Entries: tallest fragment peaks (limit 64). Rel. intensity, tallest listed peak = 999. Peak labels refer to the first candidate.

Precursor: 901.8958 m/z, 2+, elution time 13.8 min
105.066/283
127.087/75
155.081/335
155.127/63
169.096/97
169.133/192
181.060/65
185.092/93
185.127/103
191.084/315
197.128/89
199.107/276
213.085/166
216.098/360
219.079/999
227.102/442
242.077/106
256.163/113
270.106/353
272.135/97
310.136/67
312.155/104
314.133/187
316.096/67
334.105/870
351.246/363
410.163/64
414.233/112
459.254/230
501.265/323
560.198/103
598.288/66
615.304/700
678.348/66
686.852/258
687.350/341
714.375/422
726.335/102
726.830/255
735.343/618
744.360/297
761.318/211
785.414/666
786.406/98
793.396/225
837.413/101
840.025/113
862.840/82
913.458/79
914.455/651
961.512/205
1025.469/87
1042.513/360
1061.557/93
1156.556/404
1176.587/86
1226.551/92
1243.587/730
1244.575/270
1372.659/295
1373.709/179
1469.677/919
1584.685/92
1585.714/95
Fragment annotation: 185.127 -> y1; 256.163 -> y2; 414.233 -> y4; 501.265 -> y5; 615.304 -> y6; 714.375 -> y7; 785.414 -> y8; 914.455 -> y9; 1042.513 -> y10; 1156.556 -> y11; 1243.587 -> y12; 1469.677 -> y14; 735.343 -> y14 2+; 219.079 -> b2; 334.105 -> b3; 560.198 -> b5; 598.288 -> y6-NH3; 1226.551 -> y12-NH3; 726.335 -> y14-H2O 2+; 726.830 -> y14-NH3 2+; 155.081 -> b2-CH4SO; 270.106 -> b3-CH4SO; 316.096 -> b3-H2O; 191.084 -> a2; 185.092 -> DP-CO internal; 199.107 -> PE-CO internal; 213.085 -> DP internal; 227.102 -> PE internal; 314.133 -> PES internal
Shortlist:
- M(+15.99)ADPESNQEAVNSSAAR(+10.01)	0.99
Modifications: oxidation on M1 and a heavy SILAC label on R17
Molecular formula: C63[13C]6H113N19[15N]4O31S
Precursor error: -0.3 ppm
Protein match: E3 ubiquitin-protein ligase TRIP12 (TRIP12, Q14669)
Observed mass: 1801.777 Da

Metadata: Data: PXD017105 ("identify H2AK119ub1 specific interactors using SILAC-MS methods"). This one is from Homo sapiens. Experimental condition: strain: HEK293T; material: nuclear extract pull-down; extract: mononucleosome pull-down, in-gel digest; bait: H2AK119ub1 mononucleosome and unmodified H2A mononucleosome mixed. The digestion used trypsin. The fragmentation method was HCD, and the measurements were made on Q Exactive.